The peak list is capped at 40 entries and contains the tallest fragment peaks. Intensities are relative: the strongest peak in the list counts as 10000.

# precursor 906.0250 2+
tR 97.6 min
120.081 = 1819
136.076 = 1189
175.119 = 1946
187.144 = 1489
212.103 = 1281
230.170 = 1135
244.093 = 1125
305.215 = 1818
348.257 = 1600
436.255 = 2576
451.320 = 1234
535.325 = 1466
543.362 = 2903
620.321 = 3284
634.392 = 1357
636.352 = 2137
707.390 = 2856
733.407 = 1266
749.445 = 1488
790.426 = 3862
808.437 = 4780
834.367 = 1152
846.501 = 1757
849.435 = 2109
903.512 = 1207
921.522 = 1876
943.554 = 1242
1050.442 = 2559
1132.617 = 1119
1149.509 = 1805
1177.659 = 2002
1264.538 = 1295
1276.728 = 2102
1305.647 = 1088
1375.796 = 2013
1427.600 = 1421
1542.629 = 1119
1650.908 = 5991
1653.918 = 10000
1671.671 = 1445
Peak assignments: y1 +R 175.119, y5 543.362, y11 1177.659, y12 +V 1276.728, y13 +V 1375.796, b1 +(+304.21)-M 436.255, b2 +V 535.325, b3 +V 634.392, Imm-F 120.081, tag ion 305.215
Interpretation: (+304.21)-MVVTLTFGDVVAVR, probability 0.90
PTMs: a TMTpro tag on the N-terminus | Chemical formula: C76[13C]7H140N18[15N]2O22S | Calculated monoisotopic mass: 1810.0347 Da | Matched intensity: 23% | Source protein: Fatty acid-binding protein, brain (Fabp7, P55051) | Organism: Rattus norvegicus | Measured neutral mass: 1810.035 Da
Apparently also in the isolation window: (+304.21)-TTEATLQTIQDMVTIEDYDVSEC(+57.02)FQHSR, 4+, precursor 906.18. Ions: b3 636.352, b4 707.390, b5 808.437, y6 834.367, b6 921.522, y8 1050.442, y9 1149.509, y10 1264.538, y11 1427.600, y12 1542.629, y13 1671.671

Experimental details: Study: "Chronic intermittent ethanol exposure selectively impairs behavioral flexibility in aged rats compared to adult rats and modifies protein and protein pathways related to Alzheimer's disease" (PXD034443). Origin (species): Rattus norvegicus. Cleaved with trypsin. Measurements were performed with Q Exactive HF as the instrument.